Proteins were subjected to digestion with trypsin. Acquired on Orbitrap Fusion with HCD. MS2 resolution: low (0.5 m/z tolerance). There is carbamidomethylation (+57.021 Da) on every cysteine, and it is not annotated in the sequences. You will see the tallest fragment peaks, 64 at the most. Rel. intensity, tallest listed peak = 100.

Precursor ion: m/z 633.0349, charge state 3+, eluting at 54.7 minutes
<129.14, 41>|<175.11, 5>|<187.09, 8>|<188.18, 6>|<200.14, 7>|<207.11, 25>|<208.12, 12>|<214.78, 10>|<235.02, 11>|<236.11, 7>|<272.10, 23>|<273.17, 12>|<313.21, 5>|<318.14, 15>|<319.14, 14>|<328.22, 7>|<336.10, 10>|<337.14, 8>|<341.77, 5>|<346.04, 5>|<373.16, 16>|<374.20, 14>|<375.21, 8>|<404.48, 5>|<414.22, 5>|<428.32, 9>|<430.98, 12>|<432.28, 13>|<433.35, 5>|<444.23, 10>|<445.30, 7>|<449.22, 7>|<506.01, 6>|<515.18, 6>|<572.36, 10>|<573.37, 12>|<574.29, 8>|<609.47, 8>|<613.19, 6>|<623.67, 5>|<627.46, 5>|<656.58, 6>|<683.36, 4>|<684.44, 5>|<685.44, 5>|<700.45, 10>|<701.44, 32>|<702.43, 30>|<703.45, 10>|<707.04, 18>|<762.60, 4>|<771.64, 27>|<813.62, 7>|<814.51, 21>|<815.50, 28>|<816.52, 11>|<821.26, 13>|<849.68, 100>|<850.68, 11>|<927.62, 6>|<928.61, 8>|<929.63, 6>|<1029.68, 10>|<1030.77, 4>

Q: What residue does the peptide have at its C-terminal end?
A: Arginine [R].

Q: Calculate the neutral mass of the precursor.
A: Using (m/z − 1.00728) × 3, the mass is 1896.083 Da.

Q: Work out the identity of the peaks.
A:
mz,ion
175.11,y1 +R
272.10,y2 +P
428.32,y3 +R
214.78,y3 2+
707.04,y13 2+
771.64,y14 2+ +E
821.26,y15 2+ +V
849.68,y16 2+ +G
200.14,b2 +AK
129.14,b3 2+ +G
813.62,b16 2+

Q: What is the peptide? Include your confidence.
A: AKGVETSGITAIILDRPR
Confidence: 99%

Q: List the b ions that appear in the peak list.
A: b2, b3 and b16.

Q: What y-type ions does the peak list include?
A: y1, y2, y3, y13, y14, y15 and y16.